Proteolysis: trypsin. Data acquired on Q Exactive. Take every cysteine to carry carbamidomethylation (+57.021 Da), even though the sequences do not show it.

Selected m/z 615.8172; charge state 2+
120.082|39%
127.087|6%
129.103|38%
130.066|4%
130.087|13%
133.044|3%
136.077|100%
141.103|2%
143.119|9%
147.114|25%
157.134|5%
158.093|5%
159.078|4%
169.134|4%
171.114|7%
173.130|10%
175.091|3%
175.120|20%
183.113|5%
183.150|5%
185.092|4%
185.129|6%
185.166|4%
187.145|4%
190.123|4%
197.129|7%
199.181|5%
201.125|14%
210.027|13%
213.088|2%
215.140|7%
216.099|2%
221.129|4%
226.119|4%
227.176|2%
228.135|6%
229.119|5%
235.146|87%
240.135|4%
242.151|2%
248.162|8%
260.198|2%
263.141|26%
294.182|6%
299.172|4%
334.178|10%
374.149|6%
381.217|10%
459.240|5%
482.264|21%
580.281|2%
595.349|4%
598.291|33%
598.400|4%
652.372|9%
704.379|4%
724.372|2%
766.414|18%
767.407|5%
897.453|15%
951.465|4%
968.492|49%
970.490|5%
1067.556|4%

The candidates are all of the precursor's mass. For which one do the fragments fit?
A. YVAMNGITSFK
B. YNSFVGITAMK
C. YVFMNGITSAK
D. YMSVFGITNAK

The answer is A. Matching b and y ions: 12 for A, 2 for B, 4 for C and 2 for D.

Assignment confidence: confident, 99%
Annotation: imm. F = 120.082; y1-H2O+ = 129.103; y1-NH3+ = 130.087; imm. Y = 136.077; int. VA-CO = 143.119; y1+ = 147.114; int. VA = 171.114; int. IT-CO = 187.145; int. IT-H2O = 197.129; int. IT = 215.140; a2+ = 235.146; b2+ = 263.141; y2+ = 294.182; b3+ = 334.178; int. AMNG = 374.149; y3+ = 381.217; y4+ = 482.264; y5+ = 595.349; y6+ = 652.372; y7+ = 766.414; y8+ = 897.453; y9-NH3+ = 951.465; y9+ = 968.492; y10+ = 1067.556